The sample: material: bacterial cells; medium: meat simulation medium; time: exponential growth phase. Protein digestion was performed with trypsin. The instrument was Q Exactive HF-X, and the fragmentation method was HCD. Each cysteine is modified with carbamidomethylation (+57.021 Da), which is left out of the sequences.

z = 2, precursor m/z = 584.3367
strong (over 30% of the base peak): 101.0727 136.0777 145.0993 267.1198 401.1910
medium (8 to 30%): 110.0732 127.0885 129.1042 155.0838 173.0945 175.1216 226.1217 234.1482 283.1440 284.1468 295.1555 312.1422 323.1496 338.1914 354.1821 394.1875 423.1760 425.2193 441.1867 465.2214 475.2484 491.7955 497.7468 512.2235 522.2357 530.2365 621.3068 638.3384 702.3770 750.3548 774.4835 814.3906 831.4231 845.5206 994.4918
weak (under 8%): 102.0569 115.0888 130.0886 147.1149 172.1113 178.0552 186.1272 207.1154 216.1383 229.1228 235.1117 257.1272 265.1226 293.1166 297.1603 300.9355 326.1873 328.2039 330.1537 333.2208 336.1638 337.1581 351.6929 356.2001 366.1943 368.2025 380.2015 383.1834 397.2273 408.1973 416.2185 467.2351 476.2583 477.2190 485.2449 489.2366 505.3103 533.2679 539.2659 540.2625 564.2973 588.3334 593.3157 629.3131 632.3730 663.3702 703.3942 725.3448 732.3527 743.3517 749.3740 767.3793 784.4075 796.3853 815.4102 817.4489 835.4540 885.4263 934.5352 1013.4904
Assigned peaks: 234.1482 [y2] | 845.5206 [y9] | 491.7955 [y10(2+)] | 129.1042 [y1-H2O] | 323.1496 [b4] | 774.4835 [y8] | 110.0732 [Imm-H] | 394.1875 [b5] | 295.1555 [a4] | 147.1149 [y1] | 835.4540 [b10] | 564.2973 [b7] | 366.1943 [a5] | 817.4489 [b10-H2O] | 333.2208 [y3] | 130.0886 [y1-NH3] | 216.1383 [y2-H2O] | 663.3702 [b8] | 505.3103 [y5]
Proposed sequence: GGAHAAVVTAVSK - fairly confident
Formula: C50H86N16O16
Precursor mass error: +15.5 ppm
Matched intensity: 15%
Backbone bonds with an ion: 8 of 12
Protein: Alcohol dehydrogenase (adhP, A0A2R7ZZ46)
Protein's organism: Carnobacterium divergens
Residues the ladder does not order: G1-A3, A6-V7, T9-A10